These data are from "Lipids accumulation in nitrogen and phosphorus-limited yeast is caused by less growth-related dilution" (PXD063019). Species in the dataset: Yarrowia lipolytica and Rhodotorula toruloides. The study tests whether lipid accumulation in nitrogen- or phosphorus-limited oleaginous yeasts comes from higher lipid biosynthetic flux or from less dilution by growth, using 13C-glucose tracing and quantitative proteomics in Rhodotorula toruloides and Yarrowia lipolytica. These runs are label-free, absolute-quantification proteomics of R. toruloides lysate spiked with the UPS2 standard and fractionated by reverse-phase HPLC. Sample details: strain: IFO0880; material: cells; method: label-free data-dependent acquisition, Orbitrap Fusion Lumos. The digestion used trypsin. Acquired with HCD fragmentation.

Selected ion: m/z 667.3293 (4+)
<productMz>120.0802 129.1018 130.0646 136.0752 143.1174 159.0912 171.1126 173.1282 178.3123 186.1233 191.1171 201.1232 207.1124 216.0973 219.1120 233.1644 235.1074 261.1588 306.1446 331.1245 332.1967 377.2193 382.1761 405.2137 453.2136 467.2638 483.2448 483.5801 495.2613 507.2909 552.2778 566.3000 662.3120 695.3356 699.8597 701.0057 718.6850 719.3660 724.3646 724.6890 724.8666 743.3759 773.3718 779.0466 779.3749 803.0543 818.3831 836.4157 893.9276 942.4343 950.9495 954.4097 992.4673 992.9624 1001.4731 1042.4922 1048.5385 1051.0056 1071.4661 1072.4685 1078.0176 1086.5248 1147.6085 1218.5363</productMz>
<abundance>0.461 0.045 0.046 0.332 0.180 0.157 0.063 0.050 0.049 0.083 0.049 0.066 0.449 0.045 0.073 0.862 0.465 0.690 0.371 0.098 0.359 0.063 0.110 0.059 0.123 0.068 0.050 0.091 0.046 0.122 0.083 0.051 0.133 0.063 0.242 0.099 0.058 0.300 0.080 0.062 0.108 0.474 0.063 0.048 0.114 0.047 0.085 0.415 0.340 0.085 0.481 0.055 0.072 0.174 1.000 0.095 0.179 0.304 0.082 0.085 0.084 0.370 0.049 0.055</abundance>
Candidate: IFAYAVTNDWSGGHVSNKPDFVNK
Match confidence: 99%
Alternatives: none
Chemical formula: C122H176N32O36 | Measured neutral mass: 2665.288 Da | Residues whose order the peaks leave open: I1-F2, G12-H14, S16-K18, P19-D20, F21-K24
Annotated peaks: 507.29 = y4 | 719.37 = y6 +PD | 1048.54 = y9 +SNK | 1147.61 = y10 +V | 699.86 = y13 2+ +GGH | 743.38 = y14 2+ +S | 836.42 = y15 2+ +W | 893.93 = y16 2+ +D | 950.95 = y17 2+ +N | 1001.47 = y18 2+ +T | 1051.01 = y19 2+ +V | 701.01 = y19 3+ | 1086.52 = y20 2+ +A | 724.69 = y20 3+ | 779.05 = y21 3+ +Y | 261.16 = b2 +IF | 332.20 = b3 +A | 495.26 = b4 +Y | 566.30 = b5 +A | 129.10 = y1-H2O | 942.43 = y17-NH3 2+ | 992.47 = y18-H2O 2+ | 992.96 = y18-NH3 2+ | 1042.49 = y19-NH3 2+ | 1078.02 = y20-NH3 2+ | 233.16 = a2 | 467.26 = a4 | 143.12 = internal AV-CO | 171.11 = internal AV | 173.13 = internal VT-CO | 191.12 = internal FA-CO | 201.12 = internal VT | 207.11 = internal AY-CO | 216.10 = internal TN | 219.11 = internal FA | 235.11 = internal AY | 306.14 = internal AYA | 331.12 = internal TND | 382.18 = internal FAY | 405.21 = internal AYAV | 453.21 = internal FAYA | 120.08 = immonium F | 136.08 = immonium Y | 159.09 = immonium W | 779.37 = y21 3+ iso1